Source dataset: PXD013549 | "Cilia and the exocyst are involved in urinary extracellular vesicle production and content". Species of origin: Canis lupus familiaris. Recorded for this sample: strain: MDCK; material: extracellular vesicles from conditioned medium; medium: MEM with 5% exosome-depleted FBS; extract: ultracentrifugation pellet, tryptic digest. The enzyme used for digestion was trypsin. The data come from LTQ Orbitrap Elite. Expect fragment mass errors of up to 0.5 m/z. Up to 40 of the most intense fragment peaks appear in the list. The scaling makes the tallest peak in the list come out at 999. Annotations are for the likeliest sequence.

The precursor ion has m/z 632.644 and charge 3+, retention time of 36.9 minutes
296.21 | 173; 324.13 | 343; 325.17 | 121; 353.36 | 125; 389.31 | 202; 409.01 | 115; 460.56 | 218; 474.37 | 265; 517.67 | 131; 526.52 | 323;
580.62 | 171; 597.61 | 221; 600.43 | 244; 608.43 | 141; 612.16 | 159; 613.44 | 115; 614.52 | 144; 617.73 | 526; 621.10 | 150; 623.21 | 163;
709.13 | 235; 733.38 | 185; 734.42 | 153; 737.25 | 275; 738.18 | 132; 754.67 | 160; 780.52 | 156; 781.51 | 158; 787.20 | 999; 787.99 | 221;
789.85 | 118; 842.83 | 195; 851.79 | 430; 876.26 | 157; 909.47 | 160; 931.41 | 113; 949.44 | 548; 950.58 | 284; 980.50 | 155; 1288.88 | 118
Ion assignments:
y4 389.31
y7 733.38
y9 949.44
y13++ 709.13
y14++ 737.25
y15++ 787.20
y16++ 851.79
b2 324.13
b5 608.43
b6++ 353.36
b8++ 474.37
b9++ 517.67
b12+++ 460.56
b13++ 754.67
a2 296.21
y9 13C 950.58
Possible peptides:
* H(+57.02)EVGKPEISENTEGANK - 0.45
* (+57.02)-HEVGKPEISENTEGANK - 0.40
* HE(+57.02)VGKPEISENTEGANK - 0.05
From protein: LIM domain and actin binding 1 (LIMA1, A0A8C0PHB9)
Protein's organism: Canis lupus
Neutral mass: 1894.910 Da